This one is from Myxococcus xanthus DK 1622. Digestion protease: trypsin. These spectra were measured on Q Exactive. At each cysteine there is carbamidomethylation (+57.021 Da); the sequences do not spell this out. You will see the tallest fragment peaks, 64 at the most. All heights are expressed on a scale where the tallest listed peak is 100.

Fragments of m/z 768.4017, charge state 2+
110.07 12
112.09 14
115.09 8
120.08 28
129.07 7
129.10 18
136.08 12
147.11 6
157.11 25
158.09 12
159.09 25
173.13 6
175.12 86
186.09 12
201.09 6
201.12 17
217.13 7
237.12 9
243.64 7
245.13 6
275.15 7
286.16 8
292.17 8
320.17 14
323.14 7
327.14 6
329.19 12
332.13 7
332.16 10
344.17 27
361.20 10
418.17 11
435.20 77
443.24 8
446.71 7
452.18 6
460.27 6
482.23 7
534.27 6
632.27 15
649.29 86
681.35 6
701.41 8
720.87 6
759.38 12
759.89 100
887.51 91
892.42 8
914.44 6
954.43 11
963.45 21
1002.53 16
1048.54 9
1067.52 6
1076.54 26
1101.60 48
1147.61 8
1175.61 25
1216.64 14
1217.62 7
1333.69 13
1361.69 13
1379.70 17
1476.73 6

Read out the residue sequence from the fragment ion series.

The precursor appears at m/z 768.4017 with charge 2+; its neutral mass is 1534.789 Da.

y fragments, read from the C-terminus, starting with one water and one proton (19.018):
y1 175.12: +156.10 = R
y2 361.20: +186.08 = W
y3 460.27: +99.07 = V
y(n) 701.41: +241.14 = possibly L/I + Q
y(n) 887.51: +186.10 = possibly S + V
y(n) 1002.53: +115.02 = D
y(n) 1101.60: +99.07 = V
y(n) 1216.64: +115.04 = D
y(n) 1379.70: +163.06 = Y
Delta (MH+ - last y): 156.10 = R

b ions: N-terminus first, starting mass one proton (1.007):
b2 320.17: +319.16 = possibly R + Y
b3 435.20: +115.03 = D
b4 534.27: +99.07 = V
b5 649.29: +115.02 = D
b(n) 892.42: +243.13 = possibly D + K, or R + S
b(n) 963.45: +71.03 = A
b(n) 1076.54: +113.09 = L/I
b(n) 1175.61: +99.07 = V
b(n) 1361.69: +186.08 = W
From the final b ion to the whole peptide (MH+ minus water): 156.10 = R

b 892.42 plus y 701.41 differs from the neutral mass plus two protons by 57.03 = G

So far the sequence reads RYDVD[186.10]GALVWR, with masses in place of the unread parts. L stands for leucine or isoleucine, which have the same mass.

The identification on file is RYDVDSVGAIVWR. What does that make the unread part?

The gap of 186.10 is SV, calculated 186.100.
Total: 1534.789 Da calculated, 1534.789 Da from the precursor.

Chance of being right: 0.99
Annotated peaks:
  175.12 y1
  361.20 y2
  460.27 y3
  701.41 y6
  887.51 y8
  1002.53 y9
  1101.60 y10
  1216.64 y11
  1379.70 y12
  320.17 b2
  435.20 b3
  534.27 b4
  649.29 b5
  892.42 b8
  446.71 b8++
  963.45 b9
  482.23 b9++
  1076.54 b10
  1175.61 b11
  1361.69 b12
  681.35 b12++
  157.11 y1-H2O
  158.09 y1-NH3
  344.17 y2-NH3
  443.24 y3-NH3
  418.17 b3-NH3
  632.27 b5-NH3
  1048.54 a10
  1147.61 a11
  1333.69 a12
  759.89 precursor-NH3++
  129.07 int. GA
  286.16 int. VW
  112.09 R-NH3 immonium
  136.08 Y immonium
  159.09 W immonium